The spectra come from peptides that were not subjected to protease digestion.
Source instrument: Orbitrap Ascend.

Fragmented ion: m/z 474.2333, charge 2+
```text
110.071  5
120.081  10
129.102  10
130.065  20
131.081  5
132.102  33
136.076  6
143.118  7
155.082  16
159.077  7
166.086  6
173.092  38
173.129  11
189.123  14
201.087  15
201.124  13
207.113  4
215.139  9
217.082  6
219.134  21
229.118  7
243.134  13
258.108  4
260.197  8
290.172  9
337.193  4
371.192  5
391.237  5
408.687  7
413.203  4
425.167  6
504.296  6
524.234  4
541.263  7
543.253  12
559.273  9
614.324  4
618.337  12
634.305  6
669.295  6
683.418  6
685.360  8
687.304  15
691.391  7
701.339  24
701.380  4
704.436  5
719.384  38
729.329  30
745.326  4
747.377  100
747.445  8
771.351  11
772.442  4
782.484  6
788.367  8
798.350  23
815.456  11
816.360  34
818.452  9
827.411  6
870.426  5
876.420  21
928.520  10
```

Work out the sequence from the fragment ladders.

Precursor neutral mass is 946.452 Da (m/z 474.2333, charge state 2+).

y series, reading in from the C-terminus, initial value water plus a proton (19.018):
y1 132.102: +113.084 = L/I
y2 219.134: +87.032 = S
y? 747.377: +528.243 = a stretch of undetermined residues
y? 876.420: +129.043 = E
Spacing between the final y ion and MH+: 71.04 = A

The b series goes from the N-terminus, and its starting value is a proton (1.007):
b2 201.087: +200.080 = possibly A + E, or C + P
b3 258.108: +57.021 = G
b5 543.253: +285.145 = possibly E + R, or V + W
b6 729.329: +186.076 = W
b7 816.360: +87.031 = S
Last b -> MH+ - H2O (whole peptide): 113.09 = L/I

Sequence with mass gaps: AEG[gap 285.145]WSL. L = Leu or Ile.

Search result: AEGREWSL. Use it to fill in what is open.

285.145: RE, 285.144 by calculation
The peptide's calculated mass is 946.451 Da.

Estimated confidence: 99%
Fragment matches: 132.102 -> y1, 173.092 -> a2, 201.087 -> b2, 201.124 -> y2-H2O, 219.134 -> y2, 258.108 -> b3, 408.687 -> b7^2, 543.253 -> b5, 701.339 -> a6, 729.329 -> b6, 747.377 -> y6, 788.367 -> a7, 798.350 -> b7-H2O, 816.360 -> b7, 876.420 -> y7